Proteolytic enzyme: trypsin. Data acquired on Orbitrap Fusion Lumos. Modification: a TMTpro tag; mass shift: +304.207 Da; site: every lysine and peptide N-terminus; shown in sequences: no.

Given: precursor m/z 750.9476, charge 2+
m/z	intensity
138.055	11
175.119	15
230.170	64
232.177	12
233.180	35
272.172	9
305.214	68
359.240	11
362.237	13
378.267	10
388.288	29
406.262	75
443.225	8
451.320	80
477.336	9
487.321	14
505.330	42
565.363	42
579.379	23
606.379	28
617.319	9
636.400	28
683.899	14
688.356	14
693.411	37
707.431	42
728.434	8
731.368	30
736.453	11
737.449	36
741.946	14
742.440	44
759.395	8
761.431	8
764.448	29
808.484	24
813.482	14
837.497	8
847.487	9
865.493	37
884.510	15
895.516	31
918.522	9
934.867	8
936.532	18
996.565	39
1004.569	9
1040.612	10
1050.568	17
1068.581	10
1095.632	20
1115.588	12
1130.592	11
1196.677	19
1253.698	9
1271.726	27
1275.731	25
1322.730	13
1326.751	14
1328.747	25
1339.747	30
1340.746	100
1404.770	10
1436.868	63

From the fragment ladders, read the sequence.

In neutral form, the 2+ precursor at m/z 750.9476 has a mass of 1499.881 Da.

y ions, from the C-terminus, starting at water plus a proton (19.018):
y1 451.320: +432.302 = K(+304.21)
y2 565.363: +114.043 = N
y3 636.400: +71.037 = A
y4 737.449: +101.049 = T
y5 808.484: +71.035 = A
y6 895.516: +87.032 = S
y7 996.565: +101.049 = T
y8 1095.632: +99.067 = V
Subtract the last y ion from the whole peptide (MH+): 405.26 = T with the terminal +304.21

b series, reading in from the N-terminus, initial value a proton (1.007):
b1 406.262: +405.255 = T with the terminal +304.21
b2 505.330: +99.068 = V
b3 606.379: +101.049 = T
b4 693.411: +87.032 = S
b5 764.448: +71.037 = A
b6 865.493: +101.045 = T
b7 936.532: +71.039 = A
b8 1050.568: +114.036 = N
Gap from the last b ion to MH+ - H2O: 432.31 = K(+304.21)

The peptide assignment is TVTSATANK, for which the calculated mass is 1499.880 Da.

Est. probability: 99%
Annotation: 451.32 y1, 406.26 b1, 305.21 whole tag, 742.44 precursor-NH3++, 565.36 y2, 505.33 b2, 996.57 y7, 693.41 b4, 865.49 b6, 737.45 y4, 895.52 y6, 764.45 b5, 636.40 y3, 606.38 b3, 808.48 y5, 1095.63 y8, 936.53 b7, 1050.57 b8, 741.95 precursor-H2O++, 487.32 b2-H2O, 736.45 a5, 378.27 a1, 847.49 b6-H2O, 477.34 a2, 918.52 b7-H2O, 837.50 a6